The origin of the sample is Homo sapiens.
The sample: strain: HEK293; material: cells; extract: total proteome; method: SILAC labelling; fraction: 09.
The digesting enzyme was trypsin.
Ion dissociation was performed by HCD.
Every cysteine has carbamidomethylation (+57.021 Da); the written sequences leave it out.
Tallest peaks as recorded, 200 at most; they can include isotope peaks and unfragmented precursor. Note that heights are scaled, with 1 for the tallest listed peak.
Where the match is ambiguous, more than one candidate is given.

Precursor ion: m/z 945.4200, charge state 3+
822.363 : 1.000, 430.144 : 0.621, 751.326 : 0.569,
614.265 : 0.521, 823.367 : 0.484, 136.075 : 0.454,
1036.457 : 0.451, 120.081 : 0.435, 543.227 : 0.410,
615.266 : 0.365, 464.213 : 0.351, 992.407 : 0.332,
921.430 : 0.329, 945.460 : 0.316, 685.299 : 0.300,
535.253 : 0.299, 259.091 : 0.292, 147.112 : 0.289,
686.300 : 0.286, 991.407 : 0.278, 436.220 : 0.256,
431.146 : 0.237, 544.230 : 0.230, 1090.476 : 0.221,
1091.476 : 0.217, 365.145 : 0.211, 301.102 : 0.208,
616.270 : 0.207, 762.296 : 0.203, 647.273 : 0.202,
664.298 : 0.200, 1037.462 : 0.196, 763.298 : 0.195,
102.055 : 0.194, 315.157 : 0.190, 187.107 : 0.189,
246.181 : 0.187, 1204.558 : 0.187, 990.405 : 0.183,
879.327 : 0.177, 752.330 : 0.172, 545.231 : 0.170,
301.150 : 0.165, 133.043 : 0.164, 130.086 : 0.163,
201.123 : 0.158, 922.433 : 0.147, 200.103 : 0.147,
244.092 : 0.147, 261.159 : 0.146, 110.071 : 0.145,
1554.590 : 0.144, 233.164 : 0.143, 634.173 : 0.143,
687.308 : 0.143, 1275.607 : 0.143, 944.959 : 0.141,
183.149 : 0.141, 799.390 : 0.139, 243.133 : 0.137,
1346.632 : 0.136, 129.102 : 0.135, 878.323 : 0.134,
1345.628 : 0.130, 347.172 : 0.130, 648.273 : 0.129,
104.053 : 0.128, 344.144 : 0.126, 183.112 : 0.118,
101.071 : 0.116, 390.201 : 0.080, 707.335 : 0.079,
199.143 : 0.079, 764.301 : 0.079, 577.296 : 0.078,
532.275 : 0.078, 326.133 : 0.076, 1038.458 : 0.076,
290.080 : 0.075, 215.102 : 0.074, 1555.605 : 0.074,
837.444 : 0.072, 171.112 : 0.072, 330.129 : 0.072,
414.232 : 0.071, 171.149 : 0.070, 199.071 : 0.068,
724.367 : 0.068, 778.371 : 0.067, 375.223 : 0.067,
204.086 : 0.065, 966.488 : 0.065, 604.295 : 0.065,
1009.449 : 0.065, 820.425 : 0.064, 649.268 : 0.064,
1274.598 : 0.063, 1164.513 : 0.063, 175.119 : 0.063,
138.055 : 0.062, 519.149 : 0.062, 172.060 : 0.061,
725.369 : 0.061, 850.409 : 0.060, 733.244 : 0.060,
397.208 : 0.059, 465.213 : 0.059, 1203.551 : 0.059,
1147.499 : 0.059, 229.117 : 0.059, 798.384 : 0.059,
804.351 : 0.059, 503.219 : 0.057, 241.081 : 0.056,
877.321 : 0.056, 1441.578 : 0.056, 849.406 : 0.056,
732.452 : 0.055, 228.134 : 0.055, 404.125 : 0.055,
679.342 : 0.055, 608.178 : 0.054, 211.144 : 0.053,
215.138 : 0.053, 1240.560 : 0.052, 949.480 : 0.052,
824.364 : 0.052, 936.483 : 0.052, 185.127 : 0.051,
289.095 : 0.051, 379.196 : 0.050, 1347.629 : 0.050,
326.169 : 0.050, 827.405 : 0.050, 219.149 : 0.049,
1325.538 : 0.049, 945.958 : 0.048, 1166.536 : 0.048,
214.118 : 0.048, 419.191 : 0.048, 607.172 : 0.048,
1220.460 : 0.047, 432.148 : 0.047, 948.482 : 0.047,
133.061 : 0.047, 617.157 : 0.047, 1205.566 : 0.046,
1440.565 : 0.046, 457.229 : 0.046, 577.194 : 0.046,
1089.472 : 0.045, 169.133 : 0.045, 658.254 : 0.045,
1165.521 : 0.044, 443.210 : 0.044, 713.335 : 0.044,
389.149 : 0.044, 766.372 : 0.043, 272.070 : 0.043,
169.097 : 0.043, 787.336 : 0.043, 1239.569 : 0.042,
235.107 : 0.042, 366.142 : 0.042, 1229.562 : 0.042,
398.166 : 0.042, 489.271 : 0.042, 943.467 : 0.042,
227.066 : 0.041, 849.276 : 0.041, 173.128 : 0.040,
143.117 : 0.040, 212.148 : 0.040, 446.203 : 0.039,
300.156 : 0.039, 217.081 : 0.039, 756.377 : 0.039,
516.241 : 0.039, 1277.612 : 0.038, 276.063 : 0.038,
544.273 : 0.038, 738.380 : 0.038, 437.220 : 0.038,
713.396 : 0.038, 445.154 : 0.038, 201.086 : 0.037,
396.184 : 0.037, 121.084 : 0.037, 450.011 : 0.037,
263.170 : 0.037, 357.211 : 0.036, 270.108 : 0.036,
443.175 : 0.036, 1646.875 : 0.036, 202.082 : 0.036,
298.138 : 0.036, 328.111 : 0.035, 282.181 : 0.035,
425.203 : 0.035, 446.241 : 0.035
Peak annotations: y1 +K 147.112, y2 +V 246.181, y3 +E 375.223, y4 +C 535.253, y5 +E 664.298, y6 +S 751.326, y7 +A 822.363, y8 +V 921.430, y9 +D 1036.457, y10 +Q 1164.513, y13 +DDC 1554.590, b3 +YSN 365.145, b4 +V 464.213, b5 +I 577.296, b6 +F 724.367, b7 +L 837.444, b8 +E 966.488, y1-H2O 129.102, y1-NH3 130.086, y3-H2O 357.211, y5-NH3 647.273, y7-H2O 804.351, y10-NH3 1147.499, b4-H2O 446.203, b6-NH3 707.335, b7-NH3 820.425, b8-H2O 948.482, a4 436.220, int SNV 301.150, int EVD-H2O 326.133, int DVD 330.129, int EVD 344.144, int CEV 389.149, int FLE 390.201, int DCQ 404.125, int SNVI 414.232, int EVDV 443.210, int DVDD 445.154, int LEVD 457.229, int FLEV 489.271, int DDCQ 519.149, immonium Q 101.071, immonium E 102.055, immonium F 120.081, immonium C(cam) 133.043, immonium Y 136.075, immonium F M+1 121.084, a4 M+1 437.220, b4 M+1 465.213, y5-NH3 M+1 648.273, b6 M+1 725.369, y6 M+1 752.330, y7 M+1 823.367, y7 M+2 824.364, y8 M+1 922.433, b8-H2O M+1 949.480, y9 M+1 1037.462, y9 M+2 1038.458, y10 M+1 1165.521, y13 M+1 1555.605
Sequence: YSNVIFLEVDVDDCQDVASECEVK at M+1, very likely, 90%
PTMs: only the fixed ones
Elemental formula: C120H185N29O46S2
Monoisotopic mass: 2832.2470 Da
Cleavages seen: 17 of 23
Precursor neutral mass: 2833.238 Da (M+1 peak)
Residues whose order the peaks leave open: Y1-N3, V9-V11, D12-C14